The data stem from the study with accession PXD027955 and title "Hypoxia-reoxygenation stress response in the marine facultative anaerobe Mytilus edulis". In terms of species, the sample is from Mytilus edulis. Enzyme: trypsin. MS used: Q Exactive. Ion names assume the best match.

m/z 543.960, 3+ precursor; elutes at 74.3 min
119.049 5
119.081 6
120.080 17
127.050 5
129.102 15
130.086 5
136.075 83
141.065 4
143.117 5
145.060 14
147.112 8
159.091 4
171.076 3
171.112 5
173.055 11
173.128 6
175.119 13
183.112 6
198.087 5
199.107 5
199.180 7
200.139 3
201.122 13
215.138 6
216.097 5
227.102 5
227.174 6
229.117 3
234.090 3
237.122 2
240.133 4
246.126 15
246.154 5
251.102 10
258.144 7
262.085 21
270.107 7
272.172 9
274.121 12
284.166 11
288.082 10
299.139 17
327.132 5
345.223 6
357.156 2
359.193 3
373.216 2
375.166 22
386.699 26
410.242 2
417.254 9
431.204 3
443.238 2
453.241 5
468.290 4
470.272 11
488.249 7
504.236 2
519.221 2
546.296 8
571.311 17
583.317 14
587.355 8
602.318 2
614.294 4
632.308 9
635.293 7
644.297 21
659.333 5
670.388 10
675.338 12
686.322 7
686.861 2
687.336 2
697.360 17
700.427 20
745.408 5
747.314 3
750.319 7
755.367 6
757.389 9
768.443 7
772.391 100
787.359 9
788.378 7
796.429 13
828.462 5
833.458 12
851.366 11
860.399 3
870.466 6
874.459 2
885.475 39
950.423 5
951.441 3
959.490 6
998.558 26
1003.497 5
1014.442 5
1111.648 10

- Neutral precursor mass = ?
  Neutral mass: 1628.858 Da; formula: (m/z − 1.00728) × 3.

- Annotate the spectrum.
    127.050 b2-H2O
  129.102 y1-H2O
  130.086 y1-NH3
  145.060 b2
  147.112 y1
  240.133 b3-H2O
  258.144 b3
  357.156 int ITC[+57.0215]-H2O
  359.193 b4
  375.166 int ITC[+57.0215]
  386.699 y6++
  417.254 y3
  443.238 y7++
  488.249 int ITC[+57.0215]I
  519.221 b5
  546.296 y4
  614.294 b6-H2O
  632.308 b6
  675.338 y5
  686.861 y11++
  755.367 y6-NH3
  772.391 y6
  885.475 y7
  998.558 y8
  1111.648 y9

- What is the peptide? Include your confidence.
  {"SGITC[+57.0215]IILPEENRK": "99%"}

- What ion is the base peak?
  The ion y6 accounts for m/z 772.391: the last 6 residues (PEENRK), charge 1+.